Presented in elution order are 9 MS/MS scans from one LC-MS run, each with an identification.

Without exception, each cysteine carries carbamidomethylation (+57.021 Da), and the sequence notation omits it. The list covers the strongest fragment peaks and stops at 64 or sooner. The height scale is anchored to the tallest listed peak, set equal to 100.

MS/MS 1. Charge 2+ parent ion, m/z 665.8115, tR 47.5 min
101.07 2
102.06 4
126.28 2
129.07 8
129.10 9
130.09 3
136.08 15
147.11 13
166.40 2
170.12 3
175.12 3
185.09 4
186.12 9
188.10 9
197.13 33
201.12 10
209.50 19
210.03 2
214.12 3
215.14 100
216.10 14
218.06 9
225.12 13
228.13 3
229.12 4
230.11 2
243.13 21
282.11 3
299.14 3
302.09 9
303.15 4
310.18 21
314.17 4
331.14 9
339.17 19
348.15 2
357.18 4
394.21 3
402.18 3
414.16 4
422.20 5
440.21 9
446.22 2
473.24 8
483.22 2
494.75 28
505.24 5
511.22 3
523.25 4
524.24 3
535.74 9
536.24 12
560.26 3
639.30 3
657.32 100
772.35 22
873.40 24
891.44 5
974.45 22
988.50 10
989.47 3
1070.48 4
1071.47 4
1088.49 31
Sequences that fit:
  EINTTDPSYYK	0.99
Matched intensity: 69%
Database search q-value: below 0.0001
Observed mass: 1329.608 Da
Matched peaks:
ion	m/z
a1	102.06
y1-H2O	129.10
y1-NH3	130.09
Imm-Y	136.08
y1	147.11
int. PS	185.09
int. NT-CO	188.10
a2	215.14
int. NT	216.10
b2-H2O	225.12
int. IN	228.13
b2	243.13
y2	310.18
b3-H2O	339.17
int. PSY	348.15
b3	357.18
b4-H2O	440.21
y3	473.24
int. PSYY	511.22
y9-H2O²⁺	535.74
y9-NH3²⁺	536.24
y4	560.26
y5	657.32
y6	772.35
y7	873.40
y8	974.45
y9-H2O	1070.48
y9-NH3	1071.47
y9	1088.49

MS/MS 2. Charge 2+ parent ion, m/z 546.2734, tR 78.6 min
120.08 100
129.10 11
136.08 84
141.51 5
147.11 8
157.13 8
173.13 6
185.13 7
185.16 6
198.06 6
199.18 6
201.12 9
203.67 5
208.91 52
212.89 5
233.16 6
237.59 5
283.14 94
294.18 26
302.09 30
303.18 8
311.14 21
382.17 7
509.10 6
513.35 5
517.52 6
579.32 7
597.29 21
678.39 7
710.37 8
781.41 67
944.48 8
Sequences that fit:
  FYALTSDFK	0.99
Matched intensity: 72%
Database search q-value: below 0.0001
Protein's organism: Liquorilactobacillus hordei
Observed mass: 1090.532 Da
Matched peaks:
ion	m/z
Imm-F	120.08
y1-H2O	129.10
Imm-Y	136.08
y1	147.11
int. AL-CO	157.13
int. AL	185.13
a2	283.14
y2	294.18
b2	311.14
b3	382.17
y5	597.29
y6	710.37
y7	781.41
y8	944.48

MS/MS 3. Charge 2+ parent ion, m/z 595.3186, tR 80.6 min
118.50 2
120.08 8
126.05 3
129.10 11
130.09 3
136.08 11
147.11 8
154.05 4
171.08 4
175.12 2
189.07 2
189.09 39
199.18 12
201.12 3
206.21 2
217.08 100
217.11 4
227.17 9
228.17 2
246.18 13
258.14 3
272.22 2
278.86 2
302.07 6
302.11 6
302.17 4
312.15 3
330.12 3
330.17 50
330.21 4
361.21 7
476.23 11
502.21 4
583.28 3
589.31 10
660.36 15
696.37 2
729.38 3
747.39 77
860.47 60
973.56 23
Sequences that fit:
  SEILSAIDDVK	0.99
Matched intensity: 86%
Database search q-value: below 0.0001
Protein's organism: Liquorilactobacillus hordei
Observed mass: 1188.623 Da
Matched peaks:
ion	m/z
y1-H2O	129.10
y1-NH3	130.09
y1	147.11
a2	189.09
int. IL-CO	199.18
int. LS	201.12
b2	217.08
int. IL	227.17
y2-H2O	228.17
y2	246.18
a3	302.17
b3-H2O	312.15
b3	330.17
y3	361.21
y4	476.23
y5	589.31
y6	660.36
y7-H2O	729.38
y7	747.39
y8	860.47
y9	973.56

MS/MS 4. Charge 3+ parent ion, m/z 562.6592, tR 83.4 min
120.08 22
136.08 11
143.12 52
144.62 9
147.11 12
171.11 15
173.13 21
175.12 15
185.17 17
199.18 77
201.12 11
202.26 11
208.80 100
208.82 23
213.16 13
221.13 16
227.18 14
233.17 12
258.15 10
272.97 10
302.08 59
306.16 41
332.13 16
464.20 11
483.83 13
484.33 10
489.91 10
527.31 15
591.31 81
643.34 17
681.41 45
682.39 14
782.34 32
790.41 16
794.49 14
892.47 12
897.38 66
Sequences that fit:
  GISRPGLLSTLPM[Oxidation]ISK	0.90
Matched intensity: 26%
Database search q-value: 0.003
Protein's organism: Liquorilactobacillus hordei
Observed mass: 1684.956 Da
Matched peaks:
ion	m/z
a2	143.12
y1	147.11
b2	171.11
b3	258.15
y5	591.31
b7	681.41
b8	794.49
y8	892.47

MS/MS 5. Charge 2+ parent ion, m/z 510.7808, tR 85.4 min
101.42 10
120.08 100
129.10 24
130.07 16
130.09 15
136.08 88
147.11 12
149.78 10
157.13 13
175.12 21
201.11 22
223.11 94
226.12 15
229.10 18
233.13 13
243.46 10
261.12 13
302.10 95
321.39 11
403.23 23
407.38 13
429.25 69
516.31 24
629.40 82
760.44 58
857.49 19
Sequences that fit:
  YPMLLIDR	0.99
Matched intensity: 51%
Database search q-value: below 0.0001
Observed mass: 1019.547 Da
Matched peaks:
ion	m/z
Imm-Y	136.08
y1	175.12
int. PM-CO	201.11
int. PM	229.10
a2	233.13
b2	261.12
y3	403.23
y7²⁺	429.25
y4	516.31
y5	629.40
y6	760.44
y7	857.49

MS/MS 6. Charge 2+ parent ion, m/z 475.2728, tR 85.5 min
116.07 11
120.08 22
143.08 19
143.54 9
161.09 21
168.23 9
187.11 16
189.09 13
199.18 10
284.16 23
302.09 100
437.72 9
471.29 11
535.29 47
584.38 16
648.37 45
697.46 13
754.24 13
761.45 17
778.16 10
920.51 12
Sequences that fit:
  STLLGM[Oxidation]IAK	0.90
Matched intensity: 46%
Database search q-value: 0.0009
Observed mass: 948.531 Da
Matched peaks:
ion	m/z
a2	161.09
b2	189.09
b3-H2O	284.16
y5-CH4SO	471.29
y5	535.29
y6-CH4SO	584.38
y6	648.37
y7-CH4SO	697.46
y7	761.45

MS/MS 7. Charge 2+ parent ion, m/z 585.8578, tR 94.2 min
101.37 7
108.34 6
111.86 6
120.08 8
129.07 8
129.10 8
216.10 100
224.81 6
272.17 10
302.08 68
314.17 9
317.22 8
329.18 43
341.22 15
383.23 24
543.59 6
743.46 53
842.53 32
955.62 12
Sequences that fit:
  TNLVLEAIVAK	0.90
Matched intensity: 62%
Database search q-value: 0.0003
Protein's organism: Liquorilactobacillus hordei
Observed mass: 1169.701 Da
Matched peaks:
ion	m/z
y1-H2O	129.10
b2	216.10
int. LEA	314.17
y3	317.22
b3	329.18
y7	743.46
y8	842.53
y9	955.62

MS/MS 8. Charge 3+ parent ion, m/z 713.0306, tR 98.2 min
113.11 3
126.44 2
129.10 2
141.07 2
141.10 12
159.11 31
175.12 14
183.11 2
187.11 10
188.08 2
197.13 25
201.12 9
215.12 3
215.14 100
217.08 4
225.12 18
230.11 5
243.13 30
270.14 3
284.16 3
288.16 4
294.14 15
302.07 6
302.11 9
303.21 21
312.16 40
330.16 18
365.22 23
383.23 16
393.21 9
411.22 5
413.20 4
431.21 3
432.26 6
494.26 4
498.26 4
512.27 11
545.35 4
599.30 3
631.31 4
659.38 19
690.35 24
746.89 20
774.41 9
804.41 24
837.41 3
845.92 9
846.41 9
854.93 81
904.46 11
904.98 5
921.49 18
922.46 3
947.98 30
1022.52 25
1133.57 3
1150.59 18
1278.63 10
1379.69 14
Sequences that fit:
  ELSVTDLTQQTFDNIEKR	0.99
Matched intensity: 80%
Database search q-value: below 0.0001
Protein's organism: Liquorilactobacillus hordei
Observed mass: 2136.070 Da
Matched peaks:
ion	m/z
int. SV-CO	159.11
y1	175.12
int. LS-H2O	183.11
int. SV	187.11
int. LS	201.12
a2	215.14
int. TD	217.08
b2-H2O	225.12
int. TQ	230.11
b2	243.13
int. SVT-H2O	270.14
int. SVT	288.16
y2	303.21
b3-H2O	312.16
b3	330.16
b4-H2O	411.22
int. TDLT	431.21
y3	432.26
b5-H2O	512.27
y10-NH3²⁺	631.31
y5	659.38
y11²⁺	690.35
y12²⁺	746.89
y6	774.41
y13²⁺	804.41
y14-H2O²⁺	845.92
y14-NH3²⁺	846.41
y14²⁺	854.93
y15²⁺	904.46
y7	921.49
y16²⁺	947.98
y8	1022.52
y9-NH3	1133.57
y9	1150.59
y10	1278.63
y11	1379.69

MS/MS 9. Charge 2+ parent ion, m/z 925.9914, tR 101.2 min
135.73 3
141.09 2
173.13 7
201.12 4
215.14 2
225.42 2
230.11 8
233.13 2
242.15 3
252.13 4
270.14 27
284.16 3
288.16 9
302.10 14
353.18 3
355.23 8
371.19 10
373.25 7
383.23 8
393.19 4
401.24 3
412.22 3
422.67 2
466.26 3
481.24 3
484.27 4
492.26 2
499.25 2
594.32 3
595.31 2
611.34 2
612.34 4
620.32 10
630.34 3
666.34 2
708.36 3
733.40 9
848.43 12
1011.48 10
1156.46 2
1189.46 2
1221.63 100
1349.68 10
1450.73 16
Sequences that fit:
  LSSITQPLYDIGAVSMR	0.99
Matched intensity: 77%
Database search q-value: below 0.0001
Protein's organism: Liquorilactobacillus hordei
Observed mass: 1849.968 Da
Matched peaks:
ion	m/z
a2	173.13
b2	201.12
int. IT	215.14
int. TQ	230.11
int. IGA	242.15
b3-H2O	270.14
b3	288.16
a4	373.25
b4-H2O	383.23
y3	393.19
b4	401.24
b5-H2O	484.27
y4	492.26
b6-H2O	612.34
y6	620.32
b6	630.34
y12-H2O²⁺	666.34
y7	733.40
y8	848.43
y9	1011.48
y11	1221.63
y12	1349.68
y13	1450.73

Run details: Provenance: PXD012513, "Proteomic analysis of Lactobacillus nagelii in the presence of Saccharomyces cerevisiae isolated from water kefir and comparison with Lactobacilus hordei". Cultures TCA-precipitated, acetone washed, urea lysis with glass-bead disruption, DTT reduction, chloroacetamide alkylation, trypsin digestion, C18 desalting; nanoLC C18 120 min gradient on Q Exactive HF, data-dependent HCD, label-free. The sample: organism: Liquorilactobacillus hordei; strain: TMW 1.1822; material: whole culture cells; treatment: none (single culture); time: 10 hour; medium: water kefir medium. Proteins were digested with trypsin. The instrument in this experiment was Q Exactive HF; ions were fragmented by HCD.